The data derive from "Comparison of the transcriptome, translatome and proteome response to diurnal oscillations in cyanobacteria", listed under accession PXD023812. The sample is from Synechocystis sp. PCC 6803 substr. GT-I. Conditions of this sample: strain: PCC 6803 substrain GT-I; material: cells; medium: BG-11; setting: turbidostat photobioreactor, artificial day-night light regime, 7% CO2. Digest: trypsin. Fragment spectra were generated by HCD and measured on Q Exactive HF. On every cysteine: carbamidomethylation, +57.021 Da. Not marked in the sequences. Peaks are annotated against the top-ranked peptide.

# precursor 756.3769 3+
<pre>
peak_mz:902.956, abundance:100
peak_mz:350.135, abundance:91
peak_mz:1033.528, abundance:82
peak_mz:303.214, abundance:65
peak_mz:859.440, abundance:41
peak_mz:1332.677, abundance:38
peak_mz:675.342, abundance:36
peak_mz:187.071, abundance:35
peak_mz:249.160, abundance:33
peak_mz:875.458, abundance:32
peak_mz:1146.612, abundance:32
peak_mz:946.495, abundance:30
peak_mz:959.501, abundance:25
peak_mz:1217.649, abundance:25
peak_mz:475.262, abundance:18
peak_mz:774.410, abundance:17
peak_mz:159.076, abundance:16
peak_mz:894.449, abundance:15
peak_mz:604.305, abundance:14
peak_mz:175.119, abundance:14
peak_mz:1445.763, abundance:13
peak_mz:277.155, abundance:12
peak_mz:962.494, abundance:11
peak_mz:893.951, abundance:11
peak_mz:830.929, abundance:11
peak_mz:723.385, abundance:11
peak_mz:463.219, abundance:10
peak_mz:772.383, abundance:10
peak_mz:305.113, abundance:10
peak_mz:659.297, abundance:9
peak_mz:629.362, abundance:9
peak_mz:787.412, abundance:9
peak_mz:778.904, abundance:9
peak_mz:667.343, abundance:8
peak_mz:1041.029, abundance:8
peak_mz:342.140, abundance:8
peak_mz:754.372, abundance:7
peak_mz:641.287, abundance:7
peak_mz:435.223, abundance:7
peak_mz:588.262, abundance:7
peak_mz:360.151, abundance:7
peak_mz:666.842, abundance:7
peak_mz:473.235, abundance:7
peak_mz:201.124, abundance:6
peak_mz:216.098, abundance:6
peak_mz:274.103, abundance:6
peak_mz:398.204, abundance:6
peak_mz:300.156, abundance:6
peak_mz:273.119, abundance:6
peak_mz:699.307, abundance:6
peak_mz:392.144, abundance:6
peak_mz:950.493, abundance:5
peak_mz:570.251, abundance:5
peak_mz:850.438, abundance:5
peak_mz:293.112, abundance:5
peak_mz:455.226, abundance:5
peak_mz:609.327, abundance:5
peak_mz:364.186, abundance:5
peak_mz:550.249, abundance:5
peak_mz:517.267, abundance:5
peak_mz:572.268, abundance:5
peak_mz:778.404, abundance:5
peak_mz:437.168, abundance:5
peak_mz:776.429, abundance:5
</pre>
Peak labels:
| m/z | ion |
|---|---|
| 175.12 | y1 |
| 303.21 | y2 |
| 475.26 | y4 |
| 604.31 | y5 |
| 675.34 | y6 |
| 774.41 | y7 |
| 875.46 | y8 |
| 946.50 | y9 |
| 1033.53 | y10 |
| 517.27 | y10++ |
| 1146.61 | y11 |
| 1217.65 | y12 |
| 609.33 | y12++ |
| 1332.68 | y13 |
| 666.84 | y13++ |
| 1445.76 | y14 |
| 723.39 | y14++ |
| 787.41 | y15++ |
| 830.93 | y16++ |
| 859.44 | y17++ |
| 902.96 | y18++ |
| 959.50 | y19++ |
| 1041.03 | y20++ |
| 187.07 | b2 |
| 350.14 | b3 |
| 463.22 | b4 |
| 550.25 | b5 |
| 778.40 | y15-H2O++ |
| 778.90 | y15-NH3++ |
| 850.44 | y17-H2O++ |
| 893.95 | y18-H2O++ |
| 894.45 | y18-NH3++ |
| 950.49 | y19-H2O++ |
| 159.08 | a2 |
| 435.22 | a4 |
| 201.12 | internal LS |
| 216.10 | internal SQ |
| 249.16 | internal YL-CO |
| 273.12 | internal GSQ |
| 277.16 | internal YL |
| 293.11 | internal EY |
| 300.16 | internal LDA |
| 360.15 | internal SGSQ |
| 364.19 | internal YLS |
| 667.34 | y13++ iso1 |
Top hit: GEYLSGSQLDALSATVAEGN[Deamidated]KR
Conf.: very strong, 99%
PTMs: deamidation on N20 | Formula: C95H155N27O37 | Calculated monoisotopic mass: 2266.1077 Da | Mass error: +0.5 ppm | Source protein: C-phycocyanin beta subunit (cpcB, Q54714) | Species: Synechocystis sp.